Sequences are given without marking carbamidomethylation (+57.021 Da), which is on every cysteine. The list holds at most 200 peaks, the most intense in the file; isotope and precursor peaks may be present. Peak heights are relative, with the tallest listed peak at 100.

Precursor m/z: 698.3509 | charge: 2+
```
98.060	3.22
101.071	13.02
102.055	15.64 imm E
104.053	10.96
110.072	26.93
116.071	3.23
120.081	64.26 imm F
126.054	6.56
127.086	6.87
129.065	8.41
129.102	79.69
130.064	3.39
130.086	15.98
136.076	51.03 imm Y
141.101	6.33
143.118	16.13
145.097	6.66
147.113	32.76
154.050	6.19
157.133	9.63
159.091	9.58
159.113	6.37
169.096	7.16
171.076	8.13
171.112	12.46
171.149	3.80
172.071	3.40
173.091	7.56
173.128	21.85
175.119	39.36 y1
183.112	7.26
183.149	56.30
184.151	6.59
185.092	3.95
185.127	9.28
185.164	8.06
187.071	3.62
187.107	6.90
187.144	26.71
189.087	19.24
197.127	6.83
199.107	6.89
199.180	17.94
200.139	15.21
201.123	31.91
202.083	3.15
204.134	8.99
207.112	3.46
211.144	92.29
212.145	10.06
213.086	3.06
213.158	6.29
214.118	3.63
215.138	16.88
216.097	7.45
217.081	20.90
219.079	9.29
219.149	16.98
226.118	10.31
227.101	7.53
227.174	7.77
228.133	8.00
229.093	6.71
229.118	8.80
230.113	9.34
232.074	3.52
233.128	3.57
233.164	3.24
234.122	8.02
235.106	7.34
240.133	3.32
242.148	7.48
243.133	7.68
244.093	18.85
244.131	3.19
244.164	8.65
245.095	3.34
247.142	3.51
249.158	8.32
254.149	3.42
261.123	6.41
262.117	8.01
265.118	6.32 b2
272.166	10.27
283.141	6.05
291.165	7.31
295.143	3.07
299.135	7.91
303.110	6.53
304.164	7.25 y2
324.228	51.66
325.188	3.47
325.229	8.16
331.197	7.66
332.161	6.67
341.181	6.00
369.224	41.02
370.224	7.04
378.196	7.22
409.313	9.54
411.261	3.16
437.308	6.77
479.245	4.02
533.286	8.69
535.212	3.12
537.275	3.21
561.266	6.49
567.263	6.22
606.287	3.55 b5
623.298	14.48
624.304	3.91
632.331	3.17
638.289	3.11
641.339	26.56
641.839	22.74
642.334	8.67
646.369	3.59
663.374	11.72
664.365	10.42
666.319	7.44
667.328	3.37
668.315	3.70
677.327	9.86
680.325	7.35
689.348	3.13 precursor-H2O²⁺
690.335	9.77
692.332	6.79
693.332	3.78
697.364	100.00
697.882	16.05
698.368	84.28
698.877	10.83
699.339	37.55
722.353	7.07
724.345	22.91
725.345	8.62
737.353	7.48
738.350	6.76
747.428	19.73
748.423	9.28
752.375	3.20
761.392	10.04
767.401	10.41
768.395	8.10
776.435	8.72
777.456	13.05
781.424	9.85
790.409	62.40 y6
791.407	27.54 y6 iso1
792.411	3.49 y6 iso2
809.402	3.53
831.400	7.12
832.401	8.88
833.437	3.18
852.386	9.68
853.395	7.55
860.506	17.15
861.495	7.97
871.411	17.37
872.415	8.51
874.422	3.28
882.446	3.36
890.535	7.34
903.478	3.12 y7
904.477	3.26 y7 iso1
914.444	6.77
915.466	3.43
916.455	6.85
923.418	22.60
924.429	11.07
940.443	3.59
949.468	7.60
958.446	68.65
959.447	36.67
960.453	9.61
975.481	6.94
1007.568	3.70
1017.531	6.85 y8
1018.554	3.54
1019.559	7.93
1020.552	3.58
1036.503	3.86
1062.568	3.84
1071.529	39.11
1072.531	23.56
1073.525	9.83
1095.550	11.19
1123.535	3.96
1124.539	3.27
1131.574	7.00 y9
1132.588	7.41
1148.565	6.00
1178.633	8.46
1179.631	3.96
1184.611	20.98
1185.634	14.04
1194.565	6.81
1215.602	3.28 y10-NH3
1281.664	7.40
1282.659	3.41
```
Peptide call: YTNNIPEIFER, uncertain / SLASLADAEFSQR with an M+1 precursor, outside chance
Neutral mass: 1394.687 Da

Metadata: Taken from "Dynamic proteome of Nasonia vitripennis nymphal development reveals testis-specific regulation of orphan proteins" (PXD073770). The specimen is from Nasonia vitripennis. The proteins were cleaved with trypsin. Instrument used: Q Exactive HF.